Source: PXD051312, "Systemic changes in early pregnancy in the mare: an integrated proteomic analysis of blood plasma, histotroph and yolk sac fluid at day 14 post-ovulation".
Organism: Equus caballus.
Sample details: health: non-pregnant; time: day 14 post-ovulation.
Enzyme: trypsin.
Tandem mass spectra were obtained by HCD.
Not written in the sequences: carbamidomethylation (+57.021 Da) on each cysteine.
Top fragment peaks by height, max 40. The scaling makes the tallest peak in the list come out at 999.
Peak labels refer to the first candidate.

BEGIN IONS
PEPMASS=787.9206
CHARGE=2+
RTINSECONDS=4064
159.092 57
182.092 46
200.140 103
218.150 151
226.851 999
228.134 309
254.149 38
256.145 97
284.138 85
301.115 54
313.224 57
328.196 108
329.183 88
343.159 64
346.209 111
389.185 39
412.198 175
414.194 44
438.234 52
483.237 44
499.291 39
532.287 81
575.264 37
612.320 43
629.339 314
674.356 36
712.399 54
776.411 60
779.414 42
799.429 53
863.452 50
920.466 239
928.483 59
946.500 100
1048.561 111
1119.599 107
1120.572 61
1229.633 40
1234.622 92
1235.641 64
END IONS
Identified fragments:
m/z 629.339: y5
m/z 228.134: b3
m/z 920.466: y8
m/z 412.198: internal PWQ
m/z 218.150: y2
m/z 346.209: y3
m/z 1048.561: y9
m/z 328.196: b7++
m/z 1119.599: y10
m/z 200.140: a3
m/z 946.500: b10
m/z 256.145: internal PW-CO
m/z 1234.622: y11
m/z 329.183: y3-NH3
m/z 284.138: internal PW
m/z 532.287: y4
m/z 776.411: y6
m/z 928.483: b10-H2O
m/z 159.092: W immonium
m/z 712.399: b8
m/z 799.429: b9
m/z 438.234: b5-H2O
m/z 863.452: y7
m/z 483.237: internal PWQA
m/z 612.320: y5-NH3
m/z 779.414: precursor-NH3++
m/z 1229.633: b12
m/z 389.185: internal GSFP
m/z 674.356: y12++
Top hit: GGLLDAKGSFPWQAK
Match confidence: high, 99%
Other possibilities: none
Chemical formula: C73H111N19O20
Calculated mass: 1573.8253 Da
Precursor mass error: +0.9 ppm
Cleavages seen: 11 of 14
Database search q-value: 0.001
From protein: Haptoglobin (LOC100067869, F6XWM5)
Protein positions: 124-138
Species: Equus caballus
Observed mass: 1573.827 Da